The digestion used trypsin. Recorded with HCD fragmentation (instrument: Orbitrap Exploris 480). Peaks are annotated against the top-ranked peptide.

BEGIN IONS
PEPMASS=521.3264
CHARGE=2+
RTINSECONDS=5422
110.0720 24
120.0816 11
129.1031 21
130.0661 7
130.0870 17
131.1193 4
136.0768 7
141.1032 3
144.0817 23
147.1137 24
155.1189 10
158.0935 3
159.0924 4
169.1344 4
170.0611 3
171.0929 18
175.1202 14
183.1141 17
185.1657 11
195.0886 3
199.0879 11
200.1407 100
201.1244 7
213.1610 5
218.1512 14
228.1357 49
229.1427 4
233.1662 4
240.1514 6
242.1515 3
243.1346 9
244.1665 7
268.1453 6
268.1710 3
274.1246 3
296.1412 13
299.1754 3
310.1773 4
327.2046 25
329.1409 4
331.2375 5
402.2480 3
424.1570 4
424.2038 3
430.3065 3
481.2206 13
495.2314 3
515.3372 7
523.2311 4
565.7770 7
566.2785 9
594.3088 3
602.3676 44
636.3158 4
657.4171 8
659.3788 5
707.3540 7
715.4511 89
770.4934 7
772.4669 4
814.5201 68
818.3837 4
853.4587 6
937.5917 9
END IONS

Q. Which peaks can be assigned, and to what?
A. 175.12 y1+ +R, 402.25 y3+ +QV, 515.34 y4+ +L, 602.37 y5+ +S, 715.45 y6+ +I, 814.52 y7+ +V, 228.14 b2+ +NL, 327.20 b3+ +V, 158.09 y1-NH3+, 310.18 b3-NH3+, 200.14 a2+, 183.11 IS-H2O internal, 185.17 LV-CO internal, 201.12 IS internal, 213.16 LV internal, 242.15 LQ internal

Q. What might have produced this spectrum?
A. NLVISLQVR
Confidence: 99%

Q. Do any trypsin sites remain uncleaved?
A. Missed sites: 0.